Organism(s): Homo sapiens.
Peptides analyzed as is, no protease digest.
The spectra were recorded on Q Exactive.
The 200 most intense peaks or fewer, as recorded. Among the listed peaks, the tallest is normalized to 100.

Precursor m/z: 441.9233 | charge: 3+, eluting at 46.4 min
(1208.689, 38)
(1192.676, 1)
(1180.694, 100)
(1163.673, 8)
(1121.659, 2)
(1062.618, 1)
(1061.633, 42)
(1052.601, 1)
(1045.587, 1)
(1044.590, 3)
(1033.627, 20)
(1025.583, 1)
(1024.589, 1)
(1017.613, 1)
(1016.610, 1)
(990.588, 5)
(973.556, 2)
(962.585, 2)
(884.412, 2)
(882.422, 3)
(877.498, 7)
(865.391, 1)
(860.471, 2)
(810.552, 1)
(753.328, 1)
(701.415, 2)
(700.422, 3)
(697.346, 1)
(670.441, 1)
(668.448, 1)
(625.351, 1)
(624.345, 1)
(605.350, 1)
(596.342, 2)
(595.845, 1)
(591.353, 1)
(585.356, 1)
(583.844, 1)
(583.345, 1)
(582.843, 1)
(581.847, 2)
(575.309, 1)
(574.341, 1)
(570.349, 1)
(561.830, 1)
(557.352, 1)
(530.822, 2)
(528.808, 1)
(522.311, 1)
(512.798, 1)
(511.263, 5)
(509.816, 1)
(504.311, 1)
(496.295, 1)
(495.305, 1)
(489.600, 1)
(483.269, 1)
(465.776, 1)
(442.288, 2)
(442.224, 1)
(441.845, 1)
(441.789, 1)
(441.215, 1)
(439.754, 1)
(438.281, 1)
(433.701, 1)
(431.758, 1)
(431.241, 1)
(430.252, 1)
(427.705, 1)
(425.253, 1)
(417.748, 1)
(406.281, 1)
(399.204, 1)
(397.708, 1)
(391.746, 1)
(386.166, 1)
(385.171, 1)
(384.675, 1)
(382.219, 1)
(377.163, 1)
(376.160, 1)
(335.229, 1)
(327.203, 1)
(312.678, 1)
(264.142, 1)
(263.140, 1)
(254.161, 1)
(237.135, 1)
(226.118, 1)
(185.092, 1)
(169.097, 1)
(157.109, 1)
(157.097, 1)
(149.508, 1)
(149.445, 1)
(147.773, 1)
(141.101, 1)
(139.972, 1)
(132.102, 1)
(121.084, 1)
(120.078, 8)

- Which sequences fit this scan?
  RPQELPRLAFP
Match confidence: 0.99

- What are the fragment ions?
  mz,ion
226.118,PQ internal
237.135,b2-NH3
254.161,b2
263.140,y2
264.142,y2 iso1
312.678,b5^2+
382.219,b3
430.252,b7-H2O^2+
438.281,PRLA internal
483.269,a4
511.263,b4
522.311,b9-H2O^2+
595.845,b10-H2O^2+
596.342,b10-NH3^2+
624.345,b5
625.351,b5 iso1
700.422,y6
860.471,b7-NH3
877.498,b7
962.585,a8
973.556,b8-NH3
990.588,b8
1033.627,a9
1044.590,b9-NH3
1045.587,b9-NH3 iso1
1052.601,y9-H2O
1061.633,b9
1180.694,a10
1208.689,b10

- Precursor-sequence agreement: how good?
  The error is +1.6 ppm, given a calculated m/z of 441.9226.

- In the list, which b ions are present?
  b2, b3, b4, b5, b7, b8, b9 and b10.

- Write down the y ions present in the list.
  y2 and y6.

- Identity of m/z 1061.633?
  It is b9 at m/z 1061.633: the first 9 residues (RPQELPRLA), charge 1+.